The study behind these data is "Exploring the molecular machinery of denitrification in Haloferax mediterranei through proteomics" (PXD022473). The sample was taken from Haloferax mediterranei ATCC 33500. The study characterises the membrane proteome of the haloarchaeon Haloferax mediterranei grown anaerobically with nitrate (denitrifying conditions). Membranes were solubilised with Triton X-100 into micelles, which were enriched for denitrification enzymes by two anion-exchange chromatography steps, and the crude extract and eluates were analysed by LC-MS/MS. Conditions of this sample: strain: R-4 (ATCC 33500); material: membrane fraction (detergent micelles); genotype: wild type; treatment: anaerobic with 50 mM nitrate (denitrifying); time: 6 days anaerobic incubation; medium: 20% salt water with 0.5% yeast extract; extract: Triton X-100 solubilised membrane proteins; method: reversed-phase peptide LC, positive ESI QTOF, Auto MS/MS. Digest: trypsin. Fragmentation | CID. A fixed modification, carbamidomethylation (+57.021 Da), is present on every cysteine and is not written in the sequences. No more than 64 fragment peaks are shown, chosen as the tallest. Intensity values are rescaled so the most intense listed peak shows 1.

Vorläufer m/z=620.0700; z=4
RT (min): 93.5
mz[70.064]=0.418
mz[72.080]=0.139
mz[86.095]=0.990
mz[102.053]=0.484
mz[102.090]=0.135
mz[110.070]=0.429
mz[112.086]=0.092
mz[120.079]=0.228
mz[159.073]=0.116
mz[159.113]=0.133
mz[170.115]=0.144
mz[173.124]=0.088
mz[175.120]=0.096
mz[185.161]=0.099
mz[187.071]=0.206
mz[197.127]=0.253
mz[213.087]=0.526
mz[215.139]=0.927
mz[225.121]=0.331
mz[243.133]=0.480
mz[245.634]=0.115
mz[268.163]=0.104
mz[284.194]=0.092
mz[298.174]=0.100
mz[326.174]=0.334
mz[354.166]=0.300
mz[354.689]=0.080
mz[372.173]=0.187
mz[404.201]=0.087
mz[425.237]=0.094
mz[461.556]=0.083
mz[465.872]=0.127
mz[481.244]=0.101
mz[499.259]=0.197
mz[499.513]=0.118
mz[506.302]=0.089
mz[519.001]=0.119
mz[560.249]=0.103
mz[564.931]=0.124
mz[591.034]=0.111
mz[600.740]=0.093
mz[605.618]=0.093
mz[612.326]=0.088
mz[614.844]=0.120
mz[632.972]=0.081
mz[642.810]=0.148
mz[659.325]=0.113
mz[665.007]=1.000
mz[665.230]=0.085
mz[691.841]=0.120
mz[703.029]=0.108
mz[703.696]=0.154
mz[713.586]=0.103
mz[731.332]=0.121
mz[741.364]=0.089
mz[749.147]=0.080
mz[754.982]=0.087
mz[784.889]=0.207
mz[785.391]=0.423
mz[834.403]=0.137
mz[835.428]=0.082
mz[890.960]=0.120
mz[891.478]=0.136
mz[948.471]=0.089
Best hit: ELEIPDIVSVVHNPEHMSLYR
Est. probability: 99%
Modifications: none
Elemental formula: C110H173N29O34S
Theoretical neutral mass: 2476.2420 Da
Precursor mass error: +3.6 ppm
Explained intensity: 58%
Backbone bonds with an ion: 10 of 20
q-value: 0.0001
Protein's organism: Haloferax mediterranei
Fragment matches: 70.064 immonium P, 72.080 immonium V, 86.095 immonium L/I, 102.053 a1, 110.070 immonium H, 112.086 immonium R-NH3, 175.120 y1, 213.087 internal PD, 215.139 a2, 225.121 b2-H2O, 243.133 b2, 354.166 b3-H2O, 372.173 b3, 425.237 internal PDIV, 461.556 y11³⁺, 665.007 y17³⁺, 691.841 y11²⁺, 741.364 y12²⁺, 784.889 y13²⁺, 834.403 y14²⁺, 890.960 y15²⁺, 891.478 b8-H2O, 948.471 y16²⁺